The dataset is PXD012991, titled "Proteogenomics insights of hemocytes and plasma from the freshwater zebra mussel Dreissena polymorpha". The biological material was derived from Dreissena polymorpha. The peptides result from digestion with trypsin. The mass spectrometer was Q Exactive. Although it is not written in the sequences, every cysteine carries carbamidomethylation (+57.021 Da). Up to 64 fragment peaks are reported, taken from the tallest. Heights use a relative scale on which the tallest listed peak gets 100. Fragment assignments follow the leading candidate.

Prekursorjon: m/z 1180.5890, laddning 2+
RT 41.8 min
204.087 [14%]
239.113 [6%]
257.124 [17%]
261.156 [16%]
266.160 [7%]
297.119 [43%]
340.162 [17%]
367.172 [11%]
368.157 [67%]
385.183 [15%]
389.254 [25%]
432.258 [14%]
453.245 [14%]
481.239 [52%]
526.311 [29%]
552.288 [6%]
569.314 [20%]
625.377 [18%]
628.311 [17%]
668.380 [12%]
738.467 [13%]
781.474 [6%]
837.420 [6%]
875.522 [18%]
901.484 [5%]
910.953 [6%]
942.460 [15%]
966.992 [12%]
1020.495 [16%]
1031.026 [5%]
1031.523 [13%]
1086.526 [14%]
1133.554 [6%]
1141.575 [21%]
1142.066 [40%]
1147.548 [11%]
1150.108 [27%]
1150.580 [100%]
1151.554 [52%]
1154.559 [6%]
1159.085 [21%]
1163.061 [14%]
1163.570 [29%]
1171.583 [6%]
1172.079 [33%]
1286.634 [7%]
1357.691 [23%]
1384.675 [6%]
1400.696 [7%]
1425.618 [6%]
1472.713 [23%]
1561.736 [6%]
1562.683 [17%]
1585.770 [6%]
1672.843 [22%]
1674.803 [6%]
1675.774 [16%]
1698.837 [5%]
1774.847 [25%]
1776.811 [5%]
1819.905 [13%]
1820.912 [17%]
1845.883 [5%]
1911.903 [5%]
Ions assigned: none made
Candidate: no peptide assigned
Observed mass: 2359.163 Da